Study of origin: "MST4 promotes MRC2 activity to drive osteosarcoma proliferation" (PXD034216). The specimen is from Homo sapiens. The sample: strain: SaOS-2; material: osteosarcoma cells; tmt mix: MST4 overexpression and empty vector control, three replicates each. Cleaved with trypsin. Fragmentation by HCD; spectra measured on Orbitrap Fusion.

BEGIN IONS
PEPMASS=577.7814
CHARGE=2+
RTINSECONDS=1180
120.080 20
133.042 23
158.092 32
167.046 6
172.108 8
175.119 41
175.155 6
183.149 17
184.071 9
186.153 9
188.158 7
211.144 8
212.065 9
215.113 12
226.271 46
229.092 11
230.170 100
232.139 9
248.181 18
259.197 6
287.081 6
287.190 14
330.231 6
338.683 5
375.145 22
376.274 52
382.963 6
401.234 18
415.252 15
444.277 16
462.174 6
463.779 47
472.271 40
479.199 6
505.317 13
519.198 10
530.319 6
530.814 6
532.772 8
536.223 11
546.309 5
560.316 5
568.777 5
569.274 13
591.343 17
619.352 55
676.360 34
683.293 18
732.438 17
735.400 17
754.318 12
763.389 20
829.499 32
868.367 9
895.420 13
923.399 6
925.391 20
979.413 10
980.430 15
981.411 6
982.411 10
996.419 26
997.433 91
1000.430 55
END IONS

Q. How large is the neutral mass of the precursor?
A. Applying (m/z − 1.00728) × 2 yields 1153.548 Da.

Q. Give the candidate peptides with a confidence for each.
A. [TMT6plex]-GNAFGSC[Carbamidomethyl]GR, 99%

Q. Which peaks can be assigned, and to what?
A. 120.08 [imm F] | 133.04 [imm C(cam)] | 158.09 [y1-NH3] | 175.12 [y1] | 215.11 [y2-NH3] | 230.17 [cleaved tag] | 232.14 [y2] | 259.20 [a1] | 287.19 [b1] | 375.15 [y3-NH3] | 401.23 [b2] | 444.28 [a3] | 462.17 [y4-NH3] | 472.27 [b3] | 479.20 [y4] | 519.20 [y5-NH3] | 536.22 [y5] | 568.78 [precursor-H2O²⁺] | 569.27 [precursor-NH3²⁺] | 676.36 [b5] | 683.29 [y6] | 735.40 [a6] | 754.32 [y7] | 763.39 [b6] | 868.37 [y8] | 980.43 [b8]

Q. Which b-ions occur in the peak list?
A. b1, b2, b3, b5, b6 and b8.